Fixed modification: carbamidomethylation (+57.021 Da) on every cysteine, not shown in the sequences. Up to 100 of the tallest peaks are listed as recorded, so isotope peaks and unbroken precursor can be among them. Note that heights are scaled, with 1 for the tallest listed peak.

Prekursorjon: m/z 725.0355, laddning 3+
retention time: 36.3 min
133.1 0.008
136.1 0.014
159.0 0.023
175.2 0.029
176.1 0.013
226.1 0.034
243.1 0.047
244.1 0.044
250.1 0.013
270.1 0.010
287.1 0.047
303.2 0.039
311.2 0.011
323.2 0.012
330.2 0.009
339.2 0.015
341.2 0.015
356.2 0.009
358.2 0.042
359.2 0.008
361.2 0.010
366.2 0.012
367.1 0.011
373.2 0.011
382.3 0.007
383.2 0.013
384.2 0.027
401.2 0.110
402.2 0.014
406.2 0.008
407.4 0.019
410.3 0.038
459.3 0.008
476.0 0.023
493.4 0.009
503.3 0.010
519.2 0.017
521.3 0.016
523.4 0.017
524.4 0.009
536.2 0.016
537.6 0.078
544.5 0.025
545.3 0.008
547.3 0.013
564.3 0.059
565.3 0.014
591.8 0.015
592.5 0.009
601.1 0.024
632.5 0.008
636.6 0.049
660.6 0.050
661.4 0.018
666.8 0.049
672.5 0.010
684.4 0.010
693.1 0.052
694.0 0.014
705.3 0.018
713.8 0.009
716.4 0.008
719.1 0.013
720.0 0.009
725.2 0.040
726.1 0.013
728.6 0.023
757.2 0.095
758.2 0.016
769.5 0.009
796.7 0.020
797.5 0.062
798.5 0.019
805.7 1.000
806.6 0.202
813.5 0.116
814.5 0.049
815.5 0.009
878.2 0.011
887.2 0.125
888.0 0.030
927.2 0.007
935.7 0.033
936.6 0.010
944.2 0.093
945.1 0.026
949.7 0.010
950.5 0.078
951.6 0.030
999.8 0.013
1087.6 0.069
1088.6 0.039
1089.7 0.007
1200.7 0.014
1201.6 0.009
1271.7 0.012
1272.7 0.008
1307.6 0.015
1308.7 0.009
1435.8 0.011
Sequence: (+43.01)-DQNYPGAIAIHHPNVAEKR (prob. 0.80)
Peak assignments: y15^2 805.7; y16^2 887.2; y7 813.5; b3 401.2; y14^2 757.2; y17^2 944.2; y8 950.5; y9 1087.6; b4 564.3; y12^2 693.1; y11^2 636.6; y7 13C 814.5; b2 287.1; y2 303.2; y9 13C 1088.6; y8 13C 951.6; y1 175.2; b3-NH3 384.2; y9^2 544.5; y10^2 601.1; b1 159.0; y13^2 728.6; y8^2 476.0; b3 13C 402.2; b4 13C 565.3

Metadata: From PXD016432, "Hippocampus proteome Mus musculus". The specimen is from Mus musculus. Protease used: trypsin. Instrument: Orbitrap Fusion ETD, HCD. Fragment m/z values are accurate only to about 0.5.